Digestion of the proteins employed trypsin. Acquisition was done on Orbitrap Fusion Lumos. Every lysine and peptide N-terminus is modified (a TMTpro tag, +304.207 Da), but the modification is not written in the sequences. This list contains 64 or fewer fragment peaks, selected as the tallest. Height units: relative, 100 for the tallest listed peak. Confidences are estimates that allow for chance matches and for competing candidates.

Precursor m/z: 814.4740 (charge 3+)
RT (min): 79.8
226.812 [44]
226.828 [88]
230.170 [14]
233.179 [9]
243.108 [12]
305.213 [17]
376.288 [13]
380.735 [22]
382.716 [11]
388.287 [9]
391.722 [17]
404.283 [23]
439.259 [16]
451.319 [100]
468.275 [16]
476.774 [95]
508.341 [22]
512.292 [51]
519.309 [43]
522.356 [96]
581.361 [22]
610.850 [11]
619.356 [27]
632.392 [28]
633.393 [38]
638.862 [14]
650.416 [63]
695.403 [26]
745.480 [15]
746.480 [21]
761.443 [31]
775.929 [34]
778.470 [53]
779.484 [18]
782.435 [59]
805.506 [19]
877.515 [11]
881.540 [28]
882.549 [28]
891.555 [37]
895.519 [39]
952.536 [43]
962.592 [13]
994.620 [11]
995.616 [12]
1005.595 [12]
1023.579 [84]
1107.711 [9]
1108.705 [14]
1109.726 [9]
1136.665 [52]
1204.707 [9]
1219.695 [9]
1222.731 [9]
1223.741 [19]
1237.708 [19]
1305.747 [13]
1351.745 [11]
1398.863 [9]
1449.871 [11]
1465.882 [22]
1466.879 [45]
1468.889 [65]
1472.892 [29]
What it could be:
1. YINSLGALTGGQALQQAK 99%
Mods: only the fixed ones; Elemental formula: C96[13C]14H183N25[15N]4O32; Theoretical neutral mass: 2440.3935 Da; Precursor error: +2.7 ppm; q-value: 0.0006; Observed mass: 2440.400 Da; Cleavage: one end was not made by the enzyme
Ion assignments:
ion	m/z
internal-GGQ	243.108
whole tag	305.213
y1	451.319
b1	468.275
y2	522.356
b2	581.361
y3-NH3	633.393
y3	650.416
b3	695.403
y4-NH3	761.443
y4	778.470
b4	782.435
b5-H2O	877.515
y5	891.555
b5	895.519
b6	952.536
y6	962.592
b7	1023.579
b8	1136.665
y9	1204.707
b9-H2O	1219.695
b9	1237.708
y10	1305.747
b11	1351.745